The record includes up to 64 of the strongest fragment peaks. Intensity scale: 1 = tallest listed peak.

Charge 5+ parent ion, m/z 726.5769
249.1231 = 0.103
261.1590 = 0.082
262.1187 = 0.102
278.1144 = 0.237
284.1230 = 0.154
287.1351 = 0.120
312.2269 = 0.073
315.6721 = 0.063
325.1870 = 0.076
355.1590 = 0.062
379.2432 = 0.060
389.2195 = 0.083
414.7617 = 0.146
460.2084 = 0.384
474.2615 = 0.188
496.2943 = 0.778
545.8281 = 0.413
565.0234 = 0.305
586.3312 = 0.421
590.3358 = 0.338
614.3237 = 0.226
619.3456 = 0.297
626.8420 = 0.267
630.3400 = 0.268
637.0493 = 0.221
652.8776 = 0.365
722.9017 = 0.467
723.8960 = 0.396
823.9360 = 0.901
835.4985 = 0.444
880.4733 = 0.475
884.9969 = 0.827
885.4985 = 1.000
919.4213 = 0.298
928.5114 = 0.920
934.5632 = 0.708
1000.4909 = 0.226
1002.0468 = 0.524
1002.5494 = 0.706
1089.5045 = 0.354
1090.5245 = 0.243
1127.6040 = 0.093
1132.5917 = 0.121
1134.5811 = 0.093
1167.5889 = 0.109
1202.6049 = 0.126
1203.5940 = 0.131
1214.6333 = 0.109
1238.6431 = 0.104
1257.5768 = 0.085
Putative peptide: GLPYKATENDIYNFFSPLNPVRVHIEIGPDGR 90%
Mods: none; Molecular formula: C166H250N44O48; Theoretical neutral mass: 3627.8474 Da; Mass error: +0.2 ppm; Intensity explained: 41%; Taxon: Mus musculus; Precursor neutral mass: 3627.848 Da
Ion assignments:
249.1231 = 0.103 <?>
261.1590 = 0.082 <?>
262.1187 = 0.102 <?>
278.1144 = 0.237 <?>
284.1230 = 0.154 <?>
287.1351 = 0.120 <?>
312.2269 = 0.073 <?>
315.6721 = 0.063 <?>
325.1870 = 0.076 <int. PLN>
355.1590 = 0.062 <?>
379.2432 = 0.060 <?>
389.2195 = 0.083 <int. PYK>
414.7617 = 0.146 <?>
460.2084 = 0.384 <?>
474.2615 = 0.188 <?>
496.2943 = 0.778 <?>
545.8281 = 0.413 <?>
565.0234 = 0.305 <?>
586.3312 = 0.421 <?>
590.3358 = 0.338 <y16+++>
614.3237 = 0.226 <y6>
619.3456 = 0.297 <y17+++>
626.8420 = 0.267 <?>
630.3400 = 0.268 <?>
637.0493 = 0.221 <?>
652.8776 = 0.365 <?>
722.9017 = 0.467 <y13++>
723.8960 = 0.396 <?>
823.9360 = 0.901 <?>
835.4985 = 0.444 <?>
880.4733 = 0.475 <?>
884.9969 = 0.827 <y16++>
885.4985 = 1.000 <y16++ isotope>
919.4213 = 0.298 <?>
928.5114 = 0.920 <y17++>
934.5632 = 0.708 <?>
1000.4909 = 0.226 <y26+++>
1002.0468 = 0.524 <y18++>
1002.5494 = 0.706 <y18++ isotope>
1089.5045 = 0.354 <b10>
1090.5245 = 0.243 <?>
1127.6040 = 0.093 <?>
1132.5917 = 0.121 <y20++>
1134.5811 = 0.093 <?>
1167.5889 = 0.109 <?>
1202.6049 = 0.126 <b11>
1203.5940 = 0.131 <?>
1214.6333 = 0.109 <?>
1238.6431 = 0.104 <?>
1257.5768 = 0.085 <?>

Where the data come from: Sampled organism(s): Mus musculus. Experimental condition: material: nuclear extract; extract: GFP-trap immunoprecipitate. Digestion enzyme: trypsin. Mass spectrometer Q Exactive HF-X, fragmentation HCD.